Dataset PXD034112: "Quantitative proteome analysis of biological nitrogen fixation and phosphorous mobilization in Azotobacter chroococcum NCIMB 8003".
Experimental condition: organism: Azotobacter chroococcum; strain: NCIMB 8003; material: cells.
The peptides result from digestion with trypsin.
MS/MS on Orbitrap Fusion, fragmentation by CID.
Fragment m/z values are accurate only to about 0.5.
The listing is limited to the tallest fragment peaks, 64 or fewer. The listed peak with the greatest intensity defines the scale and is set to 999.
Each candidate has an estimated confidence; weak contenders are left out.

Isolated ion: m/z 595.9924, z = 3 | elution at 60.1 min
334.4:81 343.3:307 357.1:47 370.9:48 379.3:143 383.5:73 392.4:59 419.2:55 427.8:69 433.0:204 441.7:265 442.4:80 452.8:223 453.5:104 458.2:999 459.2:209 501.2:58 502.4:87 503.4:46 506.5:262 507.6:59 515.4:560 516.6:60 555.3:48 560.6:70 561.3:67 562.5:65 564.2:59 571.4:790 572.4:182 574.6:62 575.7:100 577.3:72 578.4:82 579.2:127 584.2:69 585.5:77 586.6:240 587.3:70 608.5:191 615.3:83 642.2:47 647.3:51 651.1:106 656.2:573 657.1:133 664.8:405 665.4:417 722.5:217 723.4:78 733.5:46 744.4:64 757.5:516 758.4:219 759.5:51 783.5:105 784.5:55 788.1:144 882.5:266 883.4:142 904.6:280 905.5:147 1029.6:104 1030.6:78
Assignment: ARATNTPAVFWLDPAR, near certain
Chemical formula: C81H124N24O22
Theoretical neutral mass: 1784.9322 Da
Matched intensity: 69%
Cleavages seen: 8 of 15
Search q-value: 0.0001
Ions assigned: 343.3 y3; 458.2 y4; 571.4 y5; 757.5 y6; 379.3 y6^2; 904.6 y7; 452.8 y7^2; 502.4 y8^2; 586.6 y10^2; 744.4 y13^2; 615.3 b6; 783.5 b8; 392.4 b8^2; 882.5 b9; 441.7 b9^2; 1029.6 b10; 515.4 b10^2; 608.5 b11^2; 664.8 b12^2; 722.5 b13^2; 433.0 b9-18^2; 506.5 b10-18^2; 459.2 y4 M+1; 572.4 y5 M+1; 758.4 y6 M+1; 784.5 b8 M+1; 883.4 b9 M+1; 905.5 y7 M+1; 1030.6 b10 M+1